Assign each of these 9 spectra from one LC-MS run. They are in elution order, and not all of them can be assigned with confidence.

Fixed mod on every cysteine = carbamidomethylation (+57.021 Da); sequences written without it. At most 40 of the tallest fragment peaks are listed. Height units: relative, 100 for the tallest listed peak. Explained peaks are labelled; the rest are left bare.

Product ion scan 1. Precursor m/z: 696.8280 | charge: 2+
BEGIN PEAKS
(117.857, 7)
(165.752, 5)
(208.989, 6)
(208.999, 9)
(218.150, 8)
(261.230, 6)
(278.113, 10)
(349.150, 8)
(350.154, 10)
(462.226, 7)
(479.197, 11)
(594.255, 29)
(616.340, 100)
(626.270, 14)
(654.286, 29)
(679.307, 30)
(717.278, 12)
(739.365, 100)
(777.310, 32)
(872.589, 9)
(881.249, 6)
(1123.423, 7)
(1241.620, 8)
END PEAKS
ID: unidentified
Precursor neutral mass: 1391.641 Da

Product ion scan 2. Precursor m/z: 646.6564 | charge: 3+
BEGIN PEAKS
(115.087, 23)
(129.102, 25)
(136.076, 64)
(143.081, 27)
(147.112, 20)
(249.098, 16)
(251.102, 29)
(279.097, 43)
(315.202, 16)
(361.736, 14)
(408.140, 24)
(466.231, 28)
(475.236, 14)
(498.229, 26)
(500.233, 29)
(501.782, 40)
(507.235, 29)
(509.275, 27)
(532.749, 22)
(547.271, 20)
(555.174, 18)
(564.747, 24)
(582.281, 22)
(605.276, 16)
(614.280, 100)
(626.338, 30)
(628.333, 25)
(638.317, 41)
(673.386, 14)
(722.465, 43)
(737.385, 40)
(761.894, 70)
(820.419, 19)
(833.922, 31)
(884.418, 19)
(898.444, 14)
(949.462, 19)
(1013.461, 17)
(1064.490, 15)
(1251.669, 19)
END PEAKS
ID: no reliable match
Precursor neutral mass: 1936.947 Da
A peptide near this m/z would explain some peaks: YDEM[+15.9949]VESM[+15.9949]KK (2+), giving y1 = 147.112; b2 = 279.097; b3 = 408.140; y4 = 509.275; b4 = 555.174; y5 = 638.317; y6 = 737.385; y7 = 884.418; y8 = 1013.461

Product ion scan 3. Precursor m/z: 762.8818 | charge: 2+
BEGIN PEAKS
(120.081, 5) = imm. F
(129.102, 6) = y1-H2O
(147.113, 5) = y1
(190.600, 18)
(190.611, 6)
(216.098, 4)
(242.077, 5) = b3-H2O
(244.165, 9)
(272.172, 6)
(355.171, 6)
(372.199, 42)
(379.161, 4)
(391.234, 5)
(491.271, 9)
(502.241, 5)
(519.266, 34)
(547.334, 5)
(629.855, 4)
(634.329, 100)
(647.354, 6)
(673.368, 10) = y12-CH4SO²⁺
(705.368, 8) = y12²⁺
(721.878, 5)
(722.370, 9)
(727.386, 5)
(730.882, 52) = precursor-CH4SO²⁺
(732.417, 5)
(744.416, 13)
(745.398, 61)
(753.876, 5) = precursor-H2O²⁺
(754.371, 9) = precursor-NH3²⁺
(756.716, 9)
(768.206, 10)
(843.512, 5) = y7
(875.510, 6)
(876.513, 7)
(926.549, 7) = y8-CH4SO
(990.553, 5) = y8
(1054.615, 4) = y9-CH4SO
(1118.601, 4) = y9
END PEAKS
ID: DSGFQM[+15.9949]NQLRGKK
Confidence: fairly high
Modified residues: oxidation on M6; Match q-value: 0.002; Precursor neutral mass: 1523.749 Da

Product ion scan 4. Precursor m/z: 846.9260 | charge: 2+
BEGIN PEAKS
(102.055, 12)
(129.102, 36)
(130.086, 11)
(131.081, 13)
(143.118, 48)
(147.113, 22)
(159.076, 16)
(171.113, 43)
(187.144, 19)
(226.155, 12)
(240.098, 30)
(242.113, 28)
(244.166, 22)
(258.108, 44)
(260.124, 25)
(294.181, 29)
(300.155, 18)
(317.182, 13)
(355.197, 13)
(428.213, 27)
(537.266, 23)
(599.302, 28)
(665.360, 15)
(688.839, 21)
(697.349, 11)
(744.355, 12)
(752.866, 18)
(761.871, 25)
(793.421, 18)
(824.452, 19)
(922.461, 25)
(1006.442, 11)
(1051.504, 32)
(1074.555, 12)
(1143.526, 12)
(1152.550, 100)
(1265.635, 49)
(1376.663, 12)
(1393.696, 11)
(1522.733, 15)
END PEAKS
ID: no peptide assigned
Precursor neutral mass: 1691.837 Da

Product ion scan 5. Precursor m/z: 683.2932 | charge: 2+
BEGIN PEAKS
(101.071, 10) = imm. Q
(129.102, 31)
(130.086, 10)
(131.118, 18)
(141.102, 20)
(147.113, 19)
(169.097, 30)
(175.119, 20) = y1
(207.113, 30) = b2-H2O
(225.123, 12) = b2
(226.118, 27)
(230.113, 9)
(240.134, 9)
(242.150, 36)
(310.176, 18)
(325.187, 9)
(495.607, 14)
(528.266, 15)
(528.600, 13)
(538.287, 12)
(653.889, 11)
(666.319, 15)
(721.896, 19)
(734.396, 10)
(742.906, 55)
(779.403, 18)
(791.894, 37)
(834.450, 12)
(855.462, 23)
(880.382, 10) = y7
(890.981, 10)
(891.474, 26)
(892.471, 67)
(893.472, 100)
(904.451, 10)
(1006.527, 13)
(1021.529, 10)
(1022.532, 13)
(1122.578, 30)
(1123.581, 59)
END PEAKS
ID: [-17.0265]-QLTCTEEM[+15.9949]AQR
Confidence: fairly high
Modified residues: cyclisation to pyroglutamate on the N-terminus and oxidation on M8; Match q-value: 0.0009; Precursor neutral mass: 1364.572 Da

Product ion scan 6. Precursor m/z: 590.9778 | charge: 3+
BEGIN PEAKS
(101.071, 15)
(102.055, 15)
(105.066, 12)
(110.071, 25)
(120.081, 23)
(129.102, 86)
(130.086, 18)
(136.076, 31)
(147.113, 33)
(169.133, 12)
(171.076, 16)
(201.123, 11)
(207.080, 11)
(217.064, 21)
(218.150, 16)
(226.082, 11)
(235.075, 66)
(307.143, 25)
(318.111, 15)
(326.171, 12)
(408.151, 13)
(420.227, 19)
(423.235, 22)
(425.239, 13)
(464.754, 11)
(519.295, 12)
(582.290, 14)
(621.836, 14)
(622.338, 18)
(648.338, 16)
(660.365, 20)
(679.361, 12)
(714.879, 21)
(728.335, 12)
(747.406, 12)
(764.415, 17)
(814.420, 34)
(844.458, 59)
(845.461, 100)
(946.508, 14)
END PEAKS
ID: unidentified
Precursor neutral mass: 1769.912 Da

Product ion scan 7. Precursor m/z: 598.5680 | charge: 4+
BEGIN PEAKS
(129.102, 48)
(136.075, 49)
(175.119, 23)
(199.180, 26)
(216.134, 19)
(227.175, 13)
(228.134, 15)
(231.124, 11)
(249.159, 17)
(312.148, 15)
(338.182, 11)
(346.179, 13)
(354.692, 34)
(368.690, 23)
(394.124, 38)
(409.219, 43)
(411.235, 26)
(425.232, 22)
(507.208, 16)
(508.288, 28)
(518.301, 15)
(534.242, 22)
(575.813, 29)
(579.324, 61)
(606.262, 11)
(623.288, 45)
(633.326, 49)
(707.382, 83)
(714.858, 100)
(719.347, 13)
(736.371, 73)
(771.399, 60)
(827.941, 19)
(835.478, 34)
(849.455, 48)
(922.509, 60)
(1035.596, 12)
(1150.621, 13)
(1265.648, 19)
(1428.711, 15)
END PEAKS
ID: no peptide assigned
Precursor neutral mass: 2390.243 Da

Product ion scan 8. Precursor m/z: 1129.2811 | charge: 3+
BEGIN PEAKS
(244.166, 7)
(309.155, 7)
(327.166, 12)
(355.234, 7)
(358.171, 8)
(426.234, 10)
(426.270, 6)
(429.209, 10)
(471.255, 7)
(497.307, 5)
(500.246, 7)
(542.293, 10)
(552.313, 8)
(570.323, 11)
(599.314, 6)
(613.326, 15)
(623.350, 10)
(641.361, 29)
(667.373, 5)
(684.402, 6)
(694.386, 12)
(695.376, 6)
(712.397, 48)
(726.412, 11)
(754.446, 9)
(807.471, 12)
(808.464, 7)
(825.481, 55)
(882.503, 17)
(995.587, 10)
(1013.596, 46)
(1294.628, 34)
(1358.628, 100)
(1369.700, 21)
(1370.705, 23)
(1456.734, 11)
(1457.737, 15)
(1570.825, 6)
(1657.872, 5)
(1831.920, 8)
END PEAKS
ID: unidentified
Precursor neutral mass: 3384.821 Da

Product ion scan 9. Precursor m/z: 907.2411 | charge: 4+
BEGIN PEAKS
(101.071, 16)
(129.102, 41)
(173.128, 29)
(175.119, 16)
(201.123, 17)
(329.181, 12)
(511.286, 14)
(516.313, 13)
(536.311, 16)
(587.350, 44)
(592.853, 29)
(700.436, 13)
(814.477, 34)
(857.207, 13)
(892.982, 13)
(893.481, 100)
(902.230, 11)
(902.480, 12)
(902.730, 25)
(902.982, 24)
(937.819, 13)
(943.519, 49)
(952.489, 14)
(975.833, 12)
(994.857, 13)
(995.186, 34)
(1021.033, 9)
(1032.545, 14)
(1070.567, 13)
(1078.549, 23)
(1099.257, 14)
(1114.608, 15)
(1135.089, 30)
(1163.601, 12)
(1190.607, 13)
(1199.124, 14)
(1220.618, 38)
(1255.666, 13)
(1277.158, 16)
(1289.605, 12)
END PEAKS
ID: not identified
Precursor neutral mass: 3624.935 Da

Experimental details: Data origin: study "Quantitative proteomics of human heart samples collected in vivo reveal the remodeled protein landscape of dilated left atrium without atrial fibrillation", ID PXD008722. Biological source: Homo sapiens. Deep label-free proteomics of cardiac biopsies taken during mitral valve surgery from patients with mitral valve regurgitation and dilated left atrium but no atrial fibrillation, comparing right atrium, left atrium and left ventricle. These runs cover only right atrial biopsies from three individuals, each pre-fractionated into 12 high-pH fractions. Experimental condition: material: right atrium biopsy; clinical group: mitral valve regurgitation; fraction: 2. Digestion enzyme: trypsin. Instrument used: Q Exactive. Fragmentation used: HCD.